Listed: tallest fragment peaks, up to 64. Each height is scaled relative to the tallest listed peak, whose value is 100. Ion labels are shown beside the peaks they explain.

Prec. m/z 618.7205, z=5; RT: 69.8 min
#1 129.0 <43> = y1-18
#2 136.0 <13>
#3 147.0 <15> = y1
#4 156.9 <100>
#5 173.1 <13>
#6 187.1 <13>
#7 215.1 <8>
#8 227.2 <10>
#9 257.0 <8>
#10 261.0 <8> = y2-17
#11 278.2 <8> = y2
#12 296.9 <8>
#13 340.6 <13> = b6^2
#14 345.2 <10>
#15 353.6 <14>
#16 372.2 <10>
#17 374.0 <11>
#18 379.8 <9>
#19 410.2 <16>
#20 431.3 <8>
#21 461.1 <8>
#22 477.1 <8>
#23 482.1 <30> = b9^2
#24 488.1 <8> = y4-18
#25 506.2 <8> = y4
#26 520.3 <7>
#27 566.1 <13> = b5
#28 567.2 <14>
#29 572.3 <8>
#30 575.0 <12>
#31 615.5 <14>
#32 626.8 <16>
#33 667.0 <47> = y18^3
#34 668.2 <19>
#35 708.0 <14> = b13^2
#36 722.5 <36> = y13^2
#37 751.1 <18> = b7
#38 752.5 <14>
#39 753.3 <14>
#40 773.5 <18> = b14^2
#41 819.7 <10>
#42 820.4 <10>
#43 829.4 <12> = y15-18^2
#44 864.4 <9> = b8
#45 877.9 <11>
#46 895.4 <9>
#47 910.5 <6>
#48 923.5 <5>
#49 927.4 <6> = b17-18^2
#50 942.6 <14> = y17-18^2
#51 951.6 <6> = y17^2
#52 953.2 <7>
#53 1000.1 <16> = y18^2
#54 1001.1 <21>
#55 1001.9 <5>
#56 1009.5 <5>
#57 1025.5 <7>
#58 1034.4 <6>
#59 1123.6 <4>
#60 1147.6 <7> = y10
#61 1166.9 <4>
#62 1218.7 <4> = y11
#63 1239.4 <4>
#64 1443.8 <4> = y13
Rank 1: INHSNNAIVKPPEMTPQAAAKELEEVMK (firm, 99%)
Modified residues: none
Chemical formula: C133H221N37O43S2
Theoretical neutral mass: 3088.5685 Da
Precursor mass error: -0.8 ppm
Cleavages seen: 15 of 27
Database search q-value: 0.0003
Source protein: Splicing regulatory glutamine/lysine-rich protein 1 (Srek1, Q8BZX4)
Position in protein: 140-167
Species: Mus musculus
Neutral mass: 3088.566 Da
Stretches of unproven order: I1-N5, P12-E13, P16-Q17, A19-E24, E25-V26

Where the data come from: Source organism: Mus musculus. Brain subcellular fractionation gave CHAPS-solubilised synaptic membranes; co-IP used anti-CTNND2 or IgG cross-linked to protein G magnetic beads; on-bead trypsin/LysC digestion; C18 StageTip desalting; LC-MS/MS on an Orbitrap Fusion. Recorded for this sample: strain: Swiss; material: brain synaptic membrane fraction; time: postnatal day 15. Proteolytic enzyme: trypsin. Acquired on Orbitrap Fusion with HCD. Expect fragment mass errors of up to 0.5 m/z.